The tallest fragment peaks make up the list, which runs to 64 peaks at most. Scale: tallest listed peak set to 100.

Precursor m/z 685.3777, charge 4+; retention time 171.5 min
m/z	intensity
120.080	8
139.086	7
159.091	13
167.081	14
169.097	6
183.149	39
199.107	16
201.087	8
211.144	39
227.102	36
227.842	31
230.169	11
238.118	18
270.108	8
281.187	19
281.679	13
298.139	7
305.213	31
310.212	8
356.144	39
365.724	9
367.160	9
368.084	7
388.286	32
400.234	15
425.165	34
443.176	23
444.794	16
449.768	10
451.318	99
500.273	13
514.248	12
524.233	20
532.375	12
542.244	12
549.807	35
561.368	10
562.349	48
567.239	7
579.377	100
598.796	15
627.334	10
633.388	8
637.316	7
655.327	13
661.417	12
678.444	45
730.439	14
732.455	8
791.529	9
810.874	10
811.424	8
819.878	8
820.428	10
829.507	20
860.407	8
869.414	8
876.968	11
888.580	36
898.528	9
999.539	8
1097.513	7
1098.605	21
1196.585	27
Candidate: [TMTpro]-DS[Phospho]LT[Phospho]GK[TMTpro]MHVLPLIGGK[TMTpro], probability 90%
Mods: a TMTpro tag on the N-terminus, phosphorylation on S2, phosphorylation on T4, a TMTpro tag on K6 and a TMTpro tag on K16 | Elemental formula: C98[13C]21H205N23[15N]6O36P2S | Calculated monoisotopic mass: 2737.4825 Da | Matched intensity: 25% | Cleavages seen: 6 of 15 | Protein match: PH domain leucine-rich repeat-containing protein phosphatase 1 (PHLPP1, O60346) | Order not fixed by the main ion series: D1-H8, I13-G15
Peak identities:
  305.213 tag ion
  310.212 int VLP
  444.794 y6++
  451.318 y1+
  661.417 y4-NH3+
  678.444 y4+
  791.529 y5+
  810.874 b8-H2O++
  819.878 b8++
  820.428 b9-H3PO4++
  860.407 b9-H2O++
  869.414 b9++
  876.968 b10-H3PO4++
  888.580 y6+

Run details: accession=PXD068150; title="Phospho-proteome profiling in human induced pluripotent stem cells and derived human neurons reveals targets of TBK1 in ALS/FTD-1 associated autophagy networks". Sample species: Homo sapiens. Recorded for this sample: method: TMTpro 18-plex, Orbitrap HCD MS2. The peptides result from digestion with trypsin. MS2 fragmentation method: HCD.